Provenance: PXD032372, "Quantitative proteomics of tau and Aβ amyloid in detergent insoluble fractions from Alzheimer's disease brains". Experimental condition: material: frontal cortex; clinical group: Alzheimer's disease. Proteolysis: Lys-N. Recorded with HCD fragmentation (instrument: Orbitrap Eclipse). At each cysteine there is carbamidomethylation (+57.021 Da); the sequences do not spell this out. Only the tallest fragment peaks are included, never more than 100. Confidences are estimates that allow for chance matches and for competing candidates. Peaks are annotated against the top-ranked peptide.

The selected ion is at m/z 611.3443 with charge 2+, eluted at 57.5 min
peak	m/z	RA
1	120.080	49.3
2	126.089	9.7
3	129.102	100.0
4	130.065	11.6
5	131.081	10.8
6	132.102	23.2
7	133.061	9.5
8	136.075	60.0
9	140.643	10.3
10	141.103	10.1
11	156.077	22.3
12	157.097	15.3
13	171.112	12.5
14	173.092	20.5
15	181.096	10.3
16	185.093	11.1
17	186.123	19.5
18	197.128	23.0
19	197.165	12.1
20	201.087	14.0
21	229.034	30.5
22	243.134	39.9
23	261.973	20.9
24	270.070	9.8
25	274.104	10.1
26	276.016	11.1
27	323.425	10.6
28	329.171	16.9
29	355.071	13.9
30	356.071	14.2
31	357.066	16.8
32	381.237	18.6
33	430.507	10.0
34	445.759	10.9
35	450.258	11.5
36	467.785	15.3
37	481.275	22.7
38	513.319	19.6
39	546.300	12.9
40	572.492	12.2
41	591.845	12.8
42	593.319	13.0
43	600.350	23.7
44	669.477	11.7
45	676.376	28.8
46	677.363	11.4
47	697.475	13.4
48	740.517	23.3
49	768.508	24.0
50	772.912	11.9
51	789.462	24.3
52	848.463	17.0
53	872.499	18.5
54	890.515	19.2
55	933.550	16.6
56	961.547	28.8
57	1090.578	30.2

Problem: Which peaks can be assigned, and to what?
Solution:
* 132.102 = y1 +I
* 513.319 = b4
* 676.376 = b5 +Y
* 789.462 = b6 +I
* 890.515 = b7 +T
* 445.759 = b7 2+
* 961.547 = b8 +A
* 481.275 = b8 2+
* 1090.578 = b9 +E
* 243.134 = y2-H2O
* 872.499 = b7-H2O
* 933.550 = a8
* 136.075 = imm. Y

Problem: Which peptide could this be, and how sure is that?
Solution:
1. KRLDYITAEI, probability 0.99

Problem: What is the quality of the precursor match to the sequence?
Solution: m/z (calc) = 611.3455; error = -2.0 ppm.

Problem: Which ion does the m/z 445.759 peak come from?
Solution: For m/z 445.759, the assignment is b7 2+: the first 7 residues (KRLDYIT), charge 2+.

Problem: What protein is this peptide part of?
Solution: Prefoldin subunit 6 (PFDN6, O15212), residues 78 to 87.

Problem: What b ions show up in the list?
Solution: b4, b5, b6, b7, b8 and b9.